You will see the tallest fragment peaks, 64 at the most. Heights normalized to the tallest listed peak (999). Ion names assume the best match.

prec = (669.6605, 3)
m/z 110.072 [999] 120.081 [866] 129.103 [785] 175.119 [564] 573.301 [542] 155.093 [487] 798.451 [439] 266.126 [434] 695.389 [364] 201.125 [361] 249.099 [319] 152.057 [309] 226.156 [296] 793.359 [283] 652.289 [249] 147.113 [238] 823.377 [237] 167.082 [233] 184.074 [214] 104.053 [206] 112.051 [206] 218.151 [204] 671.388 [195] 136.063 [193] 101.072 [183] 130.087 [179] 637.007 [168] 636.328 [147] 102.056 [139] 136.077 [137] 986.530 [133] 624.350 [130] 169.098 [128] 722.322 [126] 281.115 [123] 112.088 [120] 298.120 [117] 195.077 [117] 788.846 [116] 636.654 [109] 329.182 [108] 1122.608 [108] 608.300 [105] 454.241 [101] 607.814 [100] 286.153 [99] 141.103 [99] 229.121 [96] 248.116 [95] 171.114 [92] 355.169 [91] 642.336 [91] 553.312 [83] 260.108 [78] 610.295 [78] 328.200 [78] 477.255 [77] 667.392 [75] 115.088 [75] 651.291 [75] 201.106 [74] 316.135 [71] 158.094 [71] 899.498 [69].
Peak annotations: 175.119: y1, 573.301: y5, 798.451: y7, 695.389: b7-H3PO4, 793.359: b7, 104.053: imm. M, 637.007: p-H3PO4^3, 102.056: imm. E, 986.530: y9, 624.350: b6-H3PO4, 722.322: b6, 112.088: imm. R-NH3, 454.241: b4-H3PO4, 607.814: y11^2, 286.153: b2, 355.169: b3-H3PO4, 553.312: b5-H3PO4, 651.291: b5, 316.135: int(PMS), 158.094: y1-NH3, 899.498: y8
Peptide matches: {"RES[Phospho]VVAAPMSTPKPTAER": "secure, 99%"}
Precursor error: -3.0 ppm
Cleavages seen: 9 of 17
Source protein: non-specific serine/threonine protein kinase (prk-9, V5INC1)
Protein positions: 609-626
Taxon: Neurospora crassa
Order not fixed by the main ion series: R1-E2, S3-V5, P8-M9, P12-K13, P14-E17

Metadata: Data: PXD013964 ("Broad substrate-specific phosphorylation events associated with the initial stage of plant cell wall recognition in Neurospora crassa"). Sample origin: Neurospora crassa. Experimental condition: strain: FGSC 2489; genotype: wild type; medium: Vogel's salts, pre-grown on 2% sucrose; treatment: D-xylose; dose: 2 mM; time: 2 minute; extract: IMAC phosphopeptide enrichment. Proteins were digested with trypsin. What were the spectra measured on? Q Exactive.